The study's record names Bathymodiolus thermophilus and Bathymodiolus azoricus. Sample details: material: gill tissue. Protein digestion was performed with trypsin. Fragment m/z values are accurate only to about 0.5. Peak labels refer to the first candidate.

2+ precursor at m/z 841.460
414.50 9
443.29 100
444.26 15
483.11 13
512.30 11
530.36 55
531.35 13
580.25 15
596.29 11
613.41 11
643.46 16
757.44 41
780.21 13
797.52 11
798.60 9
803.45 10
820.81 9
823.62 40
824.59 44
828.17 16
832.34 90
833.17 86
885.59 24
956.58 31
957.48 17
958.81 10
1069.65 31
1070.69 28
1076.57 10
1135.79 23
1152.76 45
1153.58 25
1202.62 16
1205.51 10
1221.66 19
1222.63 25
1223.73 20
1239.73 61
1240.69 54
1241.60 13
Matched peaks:
443.29: y4
530.36: y5 +S
643.46: y6 +L
757.44: y7 +N
885.59: y8 +Q
956.58: y9 +A
1069.65: y10 +L
613.41: b5
797.52: b7 +LA
1152.76: b10 +QNL
1239.73: b11 +S
512.30: y5-H2O
596.29: b5-NH3
1221.66: b11-H2O
1222.63: b11-NH3
832.34: p-H2O²⁺
444.26: y4+i
531.35: y5+i
957.48: y9+i
1153.58: b10+i
1223.73: b11-NH3+i
1240.69: b11+i
Sequences that fit:
#1 QLEEILAQNLSPAQK (secure)
Calculated monoisotopic mass: 1680.9046 Da
Share of listed intensity explained: 66%
Bonds covered: 7 of 14